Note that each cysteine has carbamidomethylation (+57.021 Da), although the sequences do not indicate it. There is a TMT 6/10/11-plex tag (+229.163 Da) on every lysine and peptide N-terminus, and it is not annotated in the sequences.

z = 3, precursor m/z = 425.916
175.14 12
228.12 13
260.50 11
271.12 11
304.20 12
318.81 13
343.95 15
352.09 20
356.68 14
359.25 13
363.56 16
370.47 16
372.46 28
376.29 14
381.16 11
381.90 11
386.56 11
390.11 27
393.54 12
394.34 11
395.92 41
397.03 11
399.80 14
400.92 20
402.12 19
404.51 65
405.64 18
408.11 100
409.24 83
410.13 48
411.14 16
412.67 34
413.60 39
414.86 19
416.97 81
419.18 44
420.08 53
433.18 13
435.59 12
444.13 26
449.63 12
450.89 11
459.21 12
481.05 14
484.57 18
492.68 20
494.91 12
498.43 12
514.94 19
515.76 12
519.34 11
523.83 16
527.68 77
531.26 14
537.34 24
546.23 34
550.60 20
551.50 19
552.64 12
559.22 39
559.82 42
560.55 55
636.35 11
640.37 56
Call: DVPVVQPHR (90%)
Modified residues: only the fixed ones | Calculated monoisotopic mass: 1274.7298 Da | Bonds covered: 4 of 8 | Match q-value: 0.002 | Measured neutral mass: 1274.726 Da | Order not shown by the fragments: D1-V2, P3-V4, Q6-H8
Fragment matches:
175.14	y1+
318.81	y5++
370.47	b5++
416.97	y7++
420.08	precursor-H2O+++
444.13	b2+
537.34	y4+
636.35	y5+
640.37	b4+

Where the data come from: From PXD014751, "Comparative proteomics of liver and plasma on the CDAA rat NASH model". Sample species: Rattus norvegicus. The digesting enzyme was trypsin. Note that the data were acquired on Orbitrap Fusion Lumos with CID fragmentation. MS2 resolution: low (0.5 m/z tolerance).